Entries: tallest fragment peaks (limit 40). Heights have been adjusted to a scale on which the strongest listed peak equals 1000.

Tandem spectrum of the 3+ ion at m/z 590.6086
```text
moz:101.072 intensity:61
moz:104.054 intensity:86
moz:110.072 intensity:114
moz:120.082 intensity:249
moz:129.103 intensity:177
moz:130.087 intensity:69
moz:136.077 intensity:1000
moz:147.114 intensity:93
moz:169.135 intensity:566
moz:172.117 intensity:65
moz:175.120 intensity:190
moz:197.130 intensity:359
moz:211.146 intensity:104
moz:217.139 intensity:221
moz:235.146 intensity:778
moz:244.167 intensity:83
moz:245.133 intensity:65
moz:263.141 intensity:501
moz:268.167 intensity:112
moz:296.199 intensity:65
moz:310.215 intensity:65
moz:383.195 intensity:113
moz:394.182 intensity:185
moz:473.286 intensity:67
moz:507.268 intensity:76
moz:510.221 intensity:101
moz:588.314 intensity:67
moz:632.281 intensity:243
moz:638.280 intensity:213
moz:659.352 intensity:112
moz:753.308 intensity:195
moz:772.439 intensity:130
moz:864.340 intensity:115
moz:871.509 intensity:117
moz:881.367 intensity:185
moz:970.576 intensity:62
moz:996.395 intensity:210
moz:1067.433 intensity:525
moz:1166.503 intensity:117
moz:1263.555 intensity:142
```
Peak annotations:
ion	m/z
y1 +R	175.120
y3 +C(cys)I	510.221
y4 +Q	638.280
y5 +D	753.308
y6 +Q	881.367
y7 +D	996.395
y8 +A	1067.433
y9 +V	1166.503
y10 +P	1263.555
y10^2	632.281
b2 +YV	263.141
b3 +M	394.182
b4 +L	507.268
y6-NH3	864.340
b2-H2O	245.133
a2	235.146
internal-PV-CO	169.135
internal-PV	197.130
internal-LP	211.146
internal-PVA	268.167
internal-LPV	310.215
internal-PVAD	383.195
imm. Q	101.072
imm. M	104.054
imm. Y	136.077
Best match: YVMLPVADQDQC(cys)IR
Reliability: strong
Mods: cysteinylation on C12
Formula: C74H120N20O24S3
Monoisotopic mass: 1768.7946 Da
Precursor mass error: +5.3 ppm
Share of listed intensity explained: 79%
Cleavages seen: 11 of 13
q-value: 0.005
Protein: Haptoglobin (HP, P00738)
Protein's organism: Homo sapiens
Order not fixed by the main ion series: Y1-V2, C12-I13

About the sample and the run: Species in the dataset: Homo sapiens and Mycobacterium tuberculosis H37Rv. Sample details: material: exhaled breath condensate; extract: total protein, trypsin digest. The protein sample was treated with trypsin for digestion. The spectra were recorded on Q Exactive HF-X.